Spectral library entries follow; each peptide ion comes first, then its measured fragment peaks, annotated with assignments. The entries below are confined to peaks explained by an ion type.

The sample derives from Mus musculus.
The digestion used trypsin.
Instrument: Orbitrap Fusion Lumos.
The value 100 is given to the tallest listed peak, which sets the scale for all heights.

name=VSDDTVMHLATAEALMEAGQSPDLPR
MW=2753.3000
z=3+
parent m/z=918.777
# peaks
> 101.07 17 immonium Q;
> 102.06 21 immonium E;
> 104.05 32 immonium M;
> 110.07 29 immonium H;
> 159.11 13 a2;
> 175.12 38 y1;
> 187.11 12 b2;
> 255.15 36 y2-17;
> 272.13 12 int. AEA;
> 272.17 60 y2;
> 300.12 9 int. SPD;
> 302.14 15 b3;
> 385.26 91 y3;
> 576.77 11 b11-18(2+);
> 597.34 60 y5;
> 684.37 54 y6;
> 685.82 11 b13(2+);
> 686.32 11 b13(2+) 13C;
> 812.43 21 y7;
> 869.45 100 y8;
> 885.38 32 b8;
> 940.49 74 y9;
> 998.47 27 b9;
> 1051.52 16 y10-18;
> 1152.55 11 b11-18;
> 1170.55 11 b11;
> 1200.57 41 y11;
> 1223.58 14 b12-18;
> 1370.64 15 b13
Match probability: 99%